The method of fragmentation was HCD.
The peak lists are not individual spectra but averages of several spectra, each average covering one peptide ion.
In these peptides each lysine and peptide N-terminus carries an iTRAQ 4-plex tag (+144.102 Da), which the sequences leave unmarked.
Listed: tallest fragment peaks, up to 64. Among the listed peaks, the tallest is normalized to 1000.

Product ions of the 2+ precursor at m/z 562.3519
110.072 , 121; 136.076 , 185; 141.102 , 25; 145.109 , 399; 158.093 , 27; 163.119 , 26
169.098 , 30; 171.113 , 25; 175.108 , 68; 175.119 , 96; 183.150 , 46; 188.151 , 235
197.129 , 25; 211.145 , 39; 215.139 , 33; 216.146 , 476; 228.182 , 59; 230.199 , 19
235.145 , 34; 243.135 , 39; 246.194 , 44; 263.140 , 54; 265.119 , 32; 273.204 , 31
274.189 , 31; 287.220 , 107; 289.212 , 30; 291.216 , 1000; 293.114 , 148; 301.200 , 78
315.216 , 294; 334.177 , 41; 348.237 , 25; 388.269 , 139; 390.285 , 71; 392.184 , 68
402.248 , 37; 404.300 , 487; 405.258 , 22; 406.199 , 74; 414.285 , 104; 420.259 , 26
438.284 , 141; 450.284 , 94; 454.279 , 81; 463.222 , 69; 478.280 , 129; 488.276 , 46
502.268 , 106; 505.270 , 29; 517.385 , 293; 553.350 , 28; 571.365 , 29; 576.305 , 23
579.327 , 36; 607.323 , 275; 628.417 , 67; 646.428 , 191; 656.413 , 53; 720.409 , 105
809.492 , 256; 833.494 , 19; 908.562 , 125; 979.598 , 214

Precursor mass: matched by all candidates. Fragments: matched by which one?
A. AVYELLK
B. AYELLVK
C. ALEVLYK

A, i.e. AVYELLK.

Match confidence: confident, 99%
Fragment annotation:
imm. Y	136.08
tag ion	145.11
a1	188.15
internal EL-CO	215.14
b1	216.15
internal VY-CO	235.15
internal EL	243.14
internal VY	263.14
internal YE-CO	265.12
y1-H2O	273.20
y1-NH3	274.19
a2	287.22
y1	291.22
internal YE	293.11
b2	315.22
internal VYE	392.18
y2	404.30
internal YEL	406.20
a3	450.28
b3	478.28
internal VYEL	505.27
y3	517.39
precursor-H2O 2+	553.35
a4	579.33
b4	607.32
y4-H2O	628.42
y4	646.43
b5	720.41
y5	809.49
b6	833.49
y6	908.56